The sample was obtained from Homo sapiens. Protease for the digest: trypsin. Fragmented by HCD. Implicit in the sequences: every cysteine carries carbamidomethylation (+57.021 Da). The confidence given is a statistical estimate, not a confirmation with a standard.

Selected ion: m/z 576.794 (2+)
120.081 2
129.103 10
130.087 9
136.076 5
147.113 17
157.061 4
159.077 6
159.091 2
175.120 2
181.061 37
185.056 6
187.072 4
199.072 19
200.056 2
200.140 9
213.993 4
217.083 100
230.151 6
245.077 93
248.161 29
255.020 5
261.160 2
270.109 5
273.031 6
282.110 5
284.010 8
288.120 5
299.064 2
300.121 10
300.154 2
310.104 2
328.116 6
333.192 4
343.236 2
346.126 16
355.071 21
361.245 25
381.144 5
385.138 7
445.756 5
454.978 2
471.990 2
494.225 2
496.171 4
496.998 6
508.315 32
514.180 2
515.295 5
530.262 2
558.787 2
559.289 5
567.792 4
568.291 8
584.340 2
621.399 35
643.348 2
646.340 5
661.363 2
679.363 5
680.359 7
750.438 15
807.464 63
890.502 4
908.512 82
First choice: DETGELFLTK
Estimated probability: 99%
Intensity explained: 73%; Backbone bonds with an ion: 8 of 9; From protein: EF-hand calcium-binding domain-containing protein 7 (EFCAB7, A8K855); Protein's organism: Homo sapiens; Measured neutral mass: 1151.573 Da
Matched peaks: 147.113: y(1), 248.161: y(2), 361.245: y(3), 508.315: y(4), 621.399: y(5), 750.438: y(6), 807.464: y(7), 908.512: y(8), 245.077: b(2), 346.126: b(3), 129.103: y(1)-H2O, 130.087: y(1)-NH3, 230.151: y(2)-H2O, 343.236: y(3)-H2O, 890.502: y(8)-H2O, 445.756: y(8)-H2O^2+, 328.116: b(3)-H2O, 385.138: b(4)-H2O, 514.180: b(5)-H2O, 217.083: a(2), 567.792: precursor-H2O^2+, 159.077: int(TG), 187.072: int(GE), 261.160: int(LF), 270.109: int(ETG-H2O), 288.120: int(ETG), 300.154: int(GEL), 120.081: imm(F)